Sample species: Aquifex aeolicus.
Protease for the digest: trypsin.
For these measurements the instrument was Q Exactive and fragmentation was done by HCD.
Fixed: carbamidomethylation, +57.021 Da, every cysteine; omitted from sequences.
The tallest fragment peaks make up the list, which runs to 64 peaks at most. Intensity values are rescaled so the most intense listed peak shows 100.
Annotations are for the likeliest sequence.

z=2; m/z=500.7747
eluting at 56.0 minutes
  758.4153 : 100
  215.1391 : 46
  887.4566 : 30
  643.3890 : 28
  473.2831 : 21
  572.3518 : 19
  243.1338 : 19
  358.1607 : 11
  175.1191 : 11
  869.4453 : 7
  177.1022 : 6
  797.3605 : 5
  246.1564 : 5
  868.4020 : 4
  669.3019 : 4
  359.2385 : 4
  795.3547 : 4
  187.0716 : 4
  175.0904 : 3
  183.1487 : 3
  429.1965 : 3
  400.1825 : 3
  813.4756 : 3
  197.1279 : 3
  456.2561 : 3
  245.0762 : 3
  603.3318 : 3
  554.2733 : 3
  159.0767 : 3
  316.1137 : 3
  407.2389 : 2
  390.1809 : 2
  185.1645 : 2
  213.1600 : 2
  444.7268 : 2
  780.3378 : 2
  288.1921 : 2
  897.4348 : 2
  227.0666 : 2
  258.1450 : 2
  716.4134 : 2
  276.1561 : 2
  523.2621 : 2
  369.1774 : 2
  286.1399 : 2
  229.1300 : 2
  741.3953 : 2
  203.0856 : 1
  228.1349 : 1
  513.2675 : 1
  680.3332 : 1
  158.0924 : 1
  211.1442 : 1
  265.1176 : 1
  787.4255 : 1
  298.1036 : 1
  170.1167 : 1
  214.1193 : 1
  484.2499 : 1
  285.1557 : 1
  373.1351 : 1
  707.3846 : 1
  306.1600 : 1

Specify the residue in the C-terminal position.
R, arginine.

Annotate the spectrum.
  758.4153 y(7)
  215.1391 a(2)
  887.4566 y(8)
  643.3890 y(6)
  473.2831 y(4)
  572.3518 y(5)
  243.1338 b(2)
  358.1607 b(3)
  175.1191 y(1)
  869.4453 y(8)-H2O
  246.1564 y(2)
  359.2385 y(3)
  187.0716 internal-DA
  429.1965 b(4)
  400.1825 internal-DAVN
  456.2561 y(4)-NH3
  245.0762 internal-ED
  159.0767 internal-DA-CO
  316.1137 internal-EDA
  227.0666 internal-ED-H2O
  286.1399 internal-DAV
  229.1300 y(2)-NH3
  741.3953 y(7)-NH3
  228.1349 internal-NI
  158.0924 y(1)-NH3
  298.1036 internal-EDA-H2O
  214.1193 internal-VN
  285.1557 internal-AVN

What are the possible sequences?
#1 LEDAVNIAR, probability 99%
Likely also present: MAQDFTMR (2+, m/z 500.22): b(2) 203.0856, y(2) 306.1600, y(4) 554.2733, y(5) 669.3019, y(6) 797.3605, y(7) 868.4020